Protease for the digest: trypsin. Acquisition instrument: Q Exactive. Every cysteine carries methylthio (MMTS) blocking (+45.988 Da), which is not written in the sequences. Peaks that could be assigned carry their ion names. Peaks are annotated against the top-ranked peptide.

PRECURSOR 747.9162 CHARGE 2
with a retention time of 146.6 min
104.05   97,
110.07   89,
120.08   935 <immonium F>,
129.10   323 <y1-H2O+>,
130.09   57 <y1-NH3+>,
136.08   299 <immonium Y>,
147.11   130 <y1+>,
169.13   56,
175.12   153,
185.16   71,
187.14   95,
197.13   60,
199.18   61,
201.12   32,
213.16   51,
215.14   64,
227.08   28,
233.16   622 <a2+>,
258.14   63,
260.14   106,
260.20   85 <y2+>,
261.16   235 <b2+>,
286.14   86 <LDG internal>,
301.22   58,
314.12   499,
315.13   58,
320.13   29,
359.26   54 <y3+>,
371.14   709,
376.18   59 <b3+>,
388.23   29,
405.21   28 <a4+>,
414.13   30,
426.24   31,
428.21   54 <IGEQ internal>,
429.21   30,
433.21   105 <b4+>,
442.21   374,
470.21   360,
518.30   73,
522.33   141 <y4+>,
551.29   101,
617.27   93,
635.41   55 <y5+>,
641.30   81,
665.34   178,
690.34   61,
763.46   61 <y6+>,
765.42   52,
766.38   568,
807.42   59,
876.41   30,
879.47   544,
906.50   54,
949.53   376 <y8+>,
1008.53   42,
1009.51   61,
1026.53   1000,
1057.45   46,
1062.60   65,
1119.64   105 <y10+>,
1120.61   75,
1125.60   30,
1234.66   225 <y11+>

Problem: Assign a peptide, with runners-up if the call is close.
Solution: {"FLDGIGEQIYVLK": "99%"}

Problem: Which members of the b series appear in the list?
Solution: b2, b3 and b4.

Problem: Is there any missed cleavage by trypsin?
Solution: No missed sites.

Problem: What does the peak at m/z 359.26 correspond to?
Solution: At m/z 359.26: y3+, corresponding to the last 3 residues (VLK), charge 1+.

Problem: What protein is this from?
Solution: Vacuolar basic amino acid transporter VSB1 (VSB1, P53273), residues 662 to 674.